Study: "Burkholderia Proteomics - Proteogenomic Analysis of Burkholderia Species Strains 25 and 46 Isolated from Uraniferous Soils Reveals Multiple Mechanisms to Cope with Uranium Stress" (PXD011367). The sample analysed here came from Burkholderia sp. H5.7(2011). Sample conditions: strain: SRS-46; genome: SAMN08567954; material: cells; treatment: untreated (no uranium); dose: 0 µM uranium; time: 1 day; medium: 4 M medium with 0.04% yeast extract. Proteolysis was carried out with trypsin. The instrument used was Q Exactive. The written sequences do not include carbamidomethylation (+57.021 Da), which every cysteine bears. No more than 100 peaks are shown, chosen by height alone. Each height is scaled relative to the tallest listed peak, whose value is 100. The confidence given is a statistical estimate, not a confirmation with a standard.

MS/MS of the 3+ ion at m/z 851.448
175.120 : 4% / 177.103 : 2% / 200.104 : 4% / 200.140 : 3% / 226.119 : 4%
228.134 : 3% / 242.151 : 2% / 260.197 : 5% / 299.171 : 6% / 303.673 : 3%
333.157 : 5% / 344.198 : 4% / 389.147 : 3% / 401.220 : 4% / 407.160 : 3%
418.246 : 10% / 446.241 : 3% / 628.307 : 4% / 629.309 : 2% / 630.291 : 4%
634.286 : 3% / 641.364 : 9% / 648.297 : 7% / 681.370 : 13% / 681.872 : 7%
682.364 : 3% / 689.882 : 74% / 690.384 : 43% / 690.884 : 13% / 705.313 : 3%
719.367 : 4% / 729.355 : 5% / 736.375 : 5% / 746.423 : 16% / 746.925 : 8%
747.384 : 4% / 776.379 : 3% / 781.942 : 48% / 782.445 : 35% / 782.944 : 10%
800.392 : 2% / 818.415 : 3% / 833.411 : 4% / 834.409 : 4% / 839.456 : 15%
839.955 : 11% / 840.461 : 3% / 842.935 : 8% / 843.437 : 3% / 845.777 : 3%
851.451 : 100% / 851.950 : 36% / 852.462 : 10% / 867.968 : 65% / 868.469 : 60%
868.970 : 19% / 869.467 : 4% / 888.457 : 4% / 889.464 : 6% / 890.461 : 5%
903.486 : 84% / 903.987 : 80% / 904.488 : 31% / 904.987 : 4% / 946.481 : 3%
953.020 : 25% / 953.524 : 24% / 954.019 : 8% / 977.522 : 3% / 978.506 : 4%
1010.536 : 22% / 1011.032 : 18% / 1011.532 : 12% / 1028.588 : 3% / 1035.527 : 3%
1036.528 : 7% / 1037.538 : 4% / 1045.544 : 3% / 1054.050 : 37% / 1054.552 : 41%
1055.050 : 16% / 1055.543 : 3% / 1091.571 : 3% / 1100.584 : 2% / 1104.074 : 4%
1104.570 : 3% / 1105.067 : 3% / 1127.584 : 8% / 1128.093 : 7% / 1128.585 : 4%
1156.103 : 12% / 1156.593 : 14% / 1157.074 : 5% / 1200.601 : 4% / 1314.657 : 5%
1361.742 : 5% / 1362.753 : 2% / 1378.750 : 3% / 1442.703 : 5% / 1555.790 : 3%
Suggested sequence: AGIGFSDVAGDALPPSASAARPQLAGR (firm, 99%)
Modifications: none | Molecular formula: C110H178N34O36 | Theoretical neutral mass: 2551.3143 Da | Backbone bonds with an ion: 12 of 26 | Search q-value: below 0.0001
Peaks accounted for: 175.120: y1 +R | 1378.750: y14 | 689.882: y14²⁺ | 746.423: y15²⁺ +L | 781.942: y16²⁺ +A | 839.456: y17²⁺ +D | 867.968: y18²⁺ +G | 903.486: y19²⁺ +A | 953.020: y20²⁺ +V | 1010.536: y21²⁺ +D | 1054.050: y22²⁺ +S | 1127.584: y23²⁺ +F | 1156.103: y24²⁺ +G | 242.151: b3 +AGI | 299.171: b4 +G | 446.241: b5 +F | 648.297: b7 +SD | 818.415: b9 +VA | 1361.742: y14-NH3 | 681.370: y14-NH3²⁺ | 1045.544: y22-NH3²⁺ | 630.291: b7-H2O | 729.355: b8-H2O | 800.392: b9-H2O | 418.246: a5 | 845.777: precursor-NH3³⁺ | 851.451: precursor³⁺ | 226.119: int(PQ) | 228.134: int(GIG) | 407.160: int(GFSD) | 681.872: y14-NH3²⁺ isotope | 690.384: y14²⁺ isotope | 690.884: y14²⁺ 2nd isotope | 746.925: y15²⁺ isotope | 782.445: y16²⁺ isotope | 782.944: y16²⁺ 2nd isotope | 839.955: y17²⁺ isotope | 840.461: y17²⁺ 2nd isotope | 868.469: y18²⁺ isotope | 868.970: y18²⁺ 2nd isotope | 869.467: y18²⁺ 3rd isotope | 903.987: y19²⁺ isotope | 904.488: y19²⁺ 2nd isotope | 904.987: y19²⁺ 3rd isotope | 953.524: y20²⁺ isotope | 954.019: y20²⁺ 2nd isotope | 1011.032: y21²⁺ isotope | 1011.532: y21²⁺ 2nd isotope | 1054.552: y22²⁺ isotope | 1055.050: y22²⁺ 2nd isotope | 1055.543: y22²⁺ 3rd isotope | 1128.093: y23²⁺ isotope | 1128.585: y23²⁺ 2nd isotope | 1362.753: y14-NH3 isotope